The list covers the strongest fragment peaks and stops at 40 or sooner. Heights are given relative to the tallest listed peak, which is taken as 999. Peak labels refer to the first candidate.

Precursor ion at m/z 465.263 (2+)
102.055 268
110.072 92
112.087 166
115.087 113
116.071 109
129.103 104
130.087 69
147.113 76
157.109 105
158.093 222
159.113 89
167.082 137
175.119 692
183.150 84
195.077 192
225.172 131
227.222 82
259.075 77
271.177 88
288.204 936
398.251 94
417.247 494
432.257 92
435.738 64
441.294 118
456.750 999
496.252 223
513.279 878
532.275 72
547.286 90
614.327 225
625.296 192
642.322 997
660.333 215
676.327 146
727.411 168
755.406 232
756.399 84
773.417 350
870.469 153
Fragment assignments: 175.119 -> y1 +R; 288.204 -> y2 +L; 417.247 -> y3 +E; 532.275 -> y4 +D; 660.333 -> y5 +Q; 773.417 -> y6 +L; 398.251 -> b3 +RLQ; 513.279 -> b4 +D; 642.322 -> b5 +E; 755.406 -> b6 +L; 157.109 -> y1-18; 158.093 -> y1-17; 271.177 -> y2-17; 496.252 -> b4-17; 625.296 -> b5-17; 614.327 -> a5; 727.411 -> a6; 456.750 -> p-17^2+; 102.055 -> immonium E; 112.087 -> immonium R-17
Rank 1: RLQDELR
Confidence: 99%
Monoisotopic mass: 928.5090 Da
Explained intensity: 78%

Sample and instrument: Sample organism: Danio rerio. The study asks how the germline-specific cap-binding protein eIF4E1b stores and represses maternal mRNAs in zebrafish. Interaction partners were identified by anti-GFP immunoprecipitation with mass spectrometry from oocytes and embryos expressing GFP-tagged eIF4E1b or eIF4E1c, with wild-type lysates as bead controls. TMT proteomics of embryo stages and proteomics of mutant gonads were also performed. Protein digestion was performed with trypsin. How were the ions fragmented? By HCD.